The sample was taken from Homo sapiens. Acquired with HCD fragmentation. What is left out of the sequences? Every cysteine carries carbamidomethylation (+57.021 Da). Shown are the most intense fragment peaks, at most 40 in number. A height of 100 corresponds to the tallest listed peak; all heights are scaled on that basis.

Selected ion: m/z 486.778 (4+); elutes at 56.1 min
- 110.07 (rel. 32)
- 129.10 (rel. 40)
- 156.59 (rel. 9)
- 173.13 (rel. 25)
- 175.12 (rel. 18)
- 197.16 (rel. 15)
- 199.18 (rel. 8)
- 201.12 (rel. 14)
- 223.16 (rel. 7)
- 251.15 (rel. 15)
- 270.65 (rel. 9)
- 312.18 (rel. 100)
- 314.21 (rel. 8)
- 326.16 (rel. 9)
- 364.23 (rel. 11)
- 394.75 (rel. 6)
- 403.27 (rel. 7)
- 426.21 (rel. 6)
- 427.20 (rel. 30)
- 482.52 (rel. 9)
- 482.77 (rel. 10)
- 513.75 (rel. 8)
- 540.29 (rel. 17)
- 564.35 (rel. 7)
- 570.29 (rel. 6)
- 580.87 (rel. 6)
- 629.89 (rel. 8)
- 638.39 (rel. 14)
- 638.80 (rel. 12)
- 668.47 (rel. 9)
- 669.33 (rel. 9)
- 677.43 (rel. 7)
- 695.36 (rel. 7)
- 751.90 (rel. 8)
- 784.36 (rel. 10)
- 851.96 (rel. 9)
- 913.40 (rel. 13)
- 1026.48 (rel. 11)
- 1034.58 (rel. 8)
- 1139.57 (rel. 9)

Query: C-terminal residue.
R, that is, arginine.

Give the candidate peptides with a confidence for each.
KISLLLHLLEDELDHR, 99%

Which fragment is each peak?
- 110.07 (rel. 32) Imm-H
- 129.10 (rel. 40) ?
- 156.59 (rel. 9) y2++
- 173.13 (rel. 25) internal IS-CO
- 175.12 (rel. 18) y1
- 197.16 (rel. 15) ?
- 199.18 (rel. 8) ?
- 201.12 (rel. 14) internal IS
- 223.16 (rel. 7) internal LH-CO
- 251.15 (rel. 15) internal LH
- 270.65 (rel. 9) y4++
- 312.18 (rel. 100) y2
- 314.21 (rel. 8) internal ISL
- 326.16 (rel. 9) y5-H2O++
- 364.23 (rel. 11) internal LLH
- 394.75 (rel. 6) b7-NH3++
- 403.27 (rel. 7) b7++
- 426.21 (rel. 6) y10+++
- 427.20 (rel. 30) y3
- 482.52 (rel. 9) prec-NH3++++
- 482.77 (rel. 10) prec-NH3++++ isotope
- 513.75 (rel. 8) y8++
- 540.29 (rel. 17) y4
- 564.35 (rel. 7) ?
- 570.29 (rel. 6) y9++
- 580.87 (rel. 6) b10++
- 629.89 (rel. 8) ?
- 638.39 (rel. 14) b11++
- 638.80 (rel. 12) ?
- 668.47 (rel. 9) b6
- 669.33 (rel. 9) y5
- 677.43 (rel. 7) ?
- 695.36 (rel. 7) y11++
- 751.90 (rel. 8) y12++
- 784.36 (rel. 10) y6
- 851.96 (rel. 9) y14++
- 913.40 (rel. 13) y7
- 1026.48 (rel. 11) y8
- 1034.58 (rel. 8) ?
- 1139.57 (rel. 9) y9

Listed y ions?
y1, y2, y3, y4, y5, y6, y7, y8, y9, y10, y11, y12 and y14.

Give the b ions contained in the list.
b6, b7, b10 and b11.

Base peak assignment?
Assignment for m/z 312.18: y2, i.e. the last 2 residues (HR), charge 1+.